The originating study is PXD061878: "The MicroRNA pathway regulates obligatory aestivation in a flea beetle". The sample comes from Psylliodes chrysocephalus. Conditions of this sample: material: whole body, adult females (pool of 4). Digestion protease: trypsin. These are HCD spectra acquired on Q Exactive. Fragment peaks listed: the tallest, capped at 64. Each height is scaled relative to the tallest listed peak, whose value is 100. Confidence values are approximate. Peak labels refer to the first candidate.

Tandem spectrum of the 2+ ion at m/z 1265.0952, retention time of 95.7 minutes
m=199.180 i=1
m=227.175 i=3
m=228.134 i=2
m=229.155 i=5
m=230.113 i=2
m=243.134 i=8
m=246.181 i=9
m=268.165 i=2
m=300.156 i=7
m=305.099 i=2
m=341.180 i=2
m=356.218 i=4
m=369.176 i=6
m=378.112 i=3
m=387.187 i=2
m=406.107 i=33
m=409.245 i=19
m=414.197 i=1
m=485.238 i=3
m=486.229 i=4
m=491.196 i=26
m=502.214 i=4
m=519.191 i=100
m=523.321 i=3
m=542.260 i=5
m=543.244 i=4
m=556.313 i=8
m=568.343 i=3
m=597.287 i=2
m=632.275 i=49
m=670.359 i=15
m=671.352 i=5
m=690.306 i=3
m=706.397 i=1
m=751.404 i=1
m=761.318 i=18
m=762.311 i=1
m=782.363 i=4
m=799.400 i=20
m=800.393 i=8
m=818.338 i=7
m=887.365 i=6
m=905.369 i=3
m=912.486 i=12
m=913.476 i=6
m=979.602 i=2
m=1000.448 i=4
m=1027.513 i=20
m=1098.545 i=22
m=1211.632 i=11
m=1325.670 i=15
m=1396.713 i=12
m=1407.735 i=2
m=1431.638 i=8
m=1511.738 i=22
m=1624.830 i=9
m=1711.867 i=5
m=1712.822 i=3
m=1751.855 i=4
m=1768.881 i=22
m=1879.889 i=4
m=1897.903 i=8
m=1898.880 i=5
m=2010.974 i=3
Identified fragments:
| m/z | ion |
|---|---|
| 246.181 | y2 +VK |
| 409.245 | y3 +Y |
| 556.313 | y4 +F |
| 670.359 | y5 +N |
| 799.400 | y6 +E |
| 912.486 | y7 +I |
| 1027.513 | y8 +D |
| 1098.545 | y9 +A |
| 1211.632 | y10 +L |
| 1325.670 | y11 +N |
| 1396.713 | y12 +A |
| 1511.738 | y13 +D |
| 1624.830 | y14 +L |
| 1711.867 | y15 +S |
| 1768.881 | y16 +G |
| 1897.903 | y17 +E |
| 406.107 | b3 +C[Pyro-carbamidomethyl]DF |
| 519.191 | b4 +L |
| 632.275 | b5 +L |
| 761.318 | b6 +E |
| 818.338 | b7 +G |
| 905.369 | b8 +S |
| 1431.638 | b13 |
| 229.155 | y2-NH3 |
| 782.363 | y6-NH3 |
| 1751.855 | y16-NH3 |
| 1879.889 | y17-H2O |
| 887.365 | b8-H2O |
| 1000.448 | b9-H2O |
| 378.112 | a3 |
| 491.196 | a4 |
| 199.180 | LL-CO internal |
| 227.175 | LL internal |
| 228.134 | NL internal |
| 243.134 | LE internal |
| 300.156 | LEG internal |
| 356.218 | LLE internal |
| 387.187 | LEGS internal |
| 414.197 | LDAN internal |
Peptide call: C[Pyro-carbamidomethyl]DFLLEGSLDANLADIENFYVK
Reliability: 70%
Other contenders: n/a
Precursor neutral mass: 2528.176 Da